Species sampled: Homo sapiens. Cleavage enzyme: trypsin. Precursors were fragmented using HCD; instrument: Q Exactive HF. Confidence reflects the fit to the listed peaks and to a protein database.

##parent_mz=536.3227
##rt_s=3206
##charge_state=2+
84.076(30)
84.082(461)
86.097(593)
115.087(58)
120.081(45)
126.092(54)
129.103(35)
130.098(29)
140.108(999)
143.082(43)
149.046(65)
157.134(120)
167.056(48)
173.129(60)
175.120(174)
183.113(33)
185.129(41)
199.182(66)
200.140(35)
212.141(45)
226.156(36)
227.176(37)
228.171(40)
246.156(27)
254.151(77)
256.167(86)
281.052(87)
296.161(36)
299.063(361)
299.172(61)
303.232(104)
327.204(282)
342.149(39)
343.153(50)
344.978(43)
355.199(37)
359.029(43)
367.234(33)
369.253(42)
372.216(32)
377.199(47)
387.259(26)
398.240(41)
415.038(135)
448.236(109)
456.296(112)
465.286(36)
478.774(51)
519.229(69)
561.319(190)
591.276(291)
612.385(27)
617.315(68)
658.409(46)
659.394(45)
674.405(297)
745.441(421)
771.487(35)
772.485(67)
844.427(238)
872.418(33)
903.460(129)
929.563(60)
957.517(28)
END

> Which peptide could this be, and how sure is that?
- AAK[Propionyl]ALLAMAR	0.90

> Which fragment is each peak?
ion	m/z
y1	175.120
y2	246.156
y3	377.199
y4	448.236
y5	561.319
y6	674.405
y7	745.441
y8	929.563
y8^2+	465.286
b2	143.082
b3	327.204
b4	398.240
b5^2+	256.167
a2	115.087
int K[Propionyl]AL	369.253
immonium L/I	86.097